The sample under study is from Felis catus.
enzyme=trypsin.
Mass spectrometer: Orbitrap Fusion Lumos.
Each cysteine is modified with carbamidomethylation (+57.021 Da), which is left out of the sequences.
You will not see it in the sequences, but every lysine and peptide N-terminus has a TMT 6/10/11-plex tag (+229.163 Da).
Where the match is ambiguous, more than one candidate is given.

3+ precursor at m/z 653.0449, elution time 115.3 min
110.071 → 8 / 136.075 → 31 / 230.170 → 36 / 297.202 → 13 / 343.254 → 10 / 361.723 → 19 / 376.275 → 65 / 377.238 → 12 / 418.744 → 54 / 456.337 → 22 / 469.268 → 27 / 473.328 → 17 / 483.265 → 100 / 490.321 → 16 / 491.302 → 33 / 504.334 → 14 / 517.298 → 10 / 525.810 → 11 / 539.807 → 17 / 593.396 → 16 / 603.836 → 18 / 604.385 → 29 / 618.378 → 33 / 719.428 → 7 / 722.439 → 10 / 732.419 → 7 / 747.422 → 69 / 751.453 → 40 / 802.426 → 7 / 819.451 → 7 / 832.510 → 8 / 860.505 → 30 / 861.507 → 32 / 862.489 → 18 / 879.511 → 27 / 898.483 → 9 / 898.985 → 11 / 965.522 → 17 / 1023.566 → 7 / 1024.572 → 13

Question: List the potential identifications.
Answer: LLHENEIQFLDK (99%)

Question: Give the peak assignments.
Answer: {"imm(H)": 110.071, "intact tag": 230.170, "b3++": 297.202, "b1": 343.254, "b4++": 361.723, "y1": 376.275, "b5++": 418.744, "b2": 456.337, "b6++": 483.265, "y2": 491.302, "b7++": 539.807, "b3": 593.396, "b8++": 603.836, "y3": 604.385, "b4": 722.439, "y4": 751.453, "b5-NH3": 819.451, "y5-H2O": 861.507, "y5-NH3": 862.489, "y5": 879.511, "b6": 965.522}
Probably mixed in: FLQEIYNSNNQK, charge 3, m/z 652.69; its peaks: b2 490.321, y2 504.334, b3 618.378, y4 732.419, b4 747.422, b5 860.505, b6 1023.566